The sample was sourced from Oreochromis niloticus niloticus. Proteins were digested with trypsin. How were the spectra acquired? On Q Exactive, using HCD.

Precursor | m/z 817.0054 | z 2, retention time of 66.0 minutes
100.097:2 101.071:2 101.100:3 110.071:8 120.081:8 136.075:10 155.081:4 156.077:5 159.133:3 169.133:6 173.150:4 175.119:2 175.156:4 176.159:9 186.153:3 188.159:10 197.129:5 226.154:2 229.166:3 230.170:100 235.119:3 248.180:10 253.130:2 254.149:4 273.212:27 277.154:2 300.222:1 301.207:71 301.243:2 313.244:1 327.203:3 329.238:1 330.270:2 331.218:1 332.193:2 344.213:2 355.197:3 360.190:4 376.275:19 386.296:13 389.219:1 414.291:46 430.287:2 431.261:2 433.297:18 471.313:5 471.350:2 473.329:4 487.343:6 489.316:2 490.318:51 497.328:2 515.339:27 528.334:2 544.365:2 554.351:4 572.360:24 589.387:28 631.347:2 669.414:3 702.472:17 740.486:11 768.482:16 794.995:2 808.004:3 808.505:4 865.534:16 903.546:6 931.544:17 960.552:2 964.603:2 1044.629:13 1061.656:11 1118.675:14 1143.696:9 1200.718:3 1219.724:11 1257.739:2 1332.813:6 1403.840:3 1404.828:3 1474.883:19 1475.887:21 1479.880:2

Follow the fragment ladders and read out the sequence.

At charge 2+, a precursor m/z of 817.0054 gives a neutral mass of 1631.996 Da.

y fragments, read from the C-terminus, starting with one water and one proton (19.018):
y1 376.275: +357.257 = K(+229.16)
y2 433.297: +57.022 = G
y3 490.318: +57.021 = G
y4 589.387: +99.069 = V
y5 702.472: +113.085 = L/I
y6 865.534: +163.062 = Y
y7 964.603: +99.069 = V
y8 1061.656: +97.053 = P
y9 1118.675: +57.019 = G
y10 1219.724: +101.049 = T
y11 1332.813: +113.089 = L/I
What is left from the last y ion to MH+: 300.19 = A with the terminal +229.16

b series, read from the N-terminus, starting from a proton (1.007):
b1 301.207: +300.200 = A with the terminal +229.16
b2 414.291: +113.084 = L/I
b3 515.339: +101.048 = T
b4 572.360: +57.021 = G
b5 669.414: +97.054 = P
b6 768.482: +99.068 = V
b7 931.544: +163.062 = Y
b8 1044.629: +113.085 = L/I
b9 1143.696: +99.067 = V
b10 1200.718: +57.022 = G
b11 1257.739: +57.021 = G
From: last b ion; to: whole peptide (MH+ - H2O); difference: 357.25 = K(+229.16)

(+229.16)-ALTGPVYLVGGK(+229.16) matches; calculated mass 1632.002 Da. The mass differences alone cannot distinguish L from I.

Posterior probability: 99%
Peak annotations: 230.17 intact tag | 301.21 b1 | 490.32 y3 | 414.29 b2 | 589.39 y4 | 515.34 b3 | 273.21 a1 | 572.36 b4 | 376.28 y1 | 433.30 y2 | 702.47 y5 | 931.54 b7 | 768.48 b6 | 865.53 y6 | 1118.68 y9 | 1044.63 b8 | 386.30 a2 | 740.49 a6 | 1061.66 y8 | 1219.72 y10 | 136.08 immonium Y | 1143.70 b9 | 487.34 a3 | 169.13 int(PV-28) | 903.55 a7 | 1332.81 y11 | 197.13 int(PV) | 360.19 int(PVY) | 254.15 int(GPV) | 155.08 int(GP) | 808.51 precursor-18^2+ isotope | 554.35 b4-18 | 808.00 precursor-18^2+ | 1200.72 b10 | 327.20 int(LVGG) | 669.41 b5 | 355.20 int(TGPV) | 497.33 b3-18 | 964.60 y7 | 277.15 int(YL) | 544.37 a4 | 1257.74 b11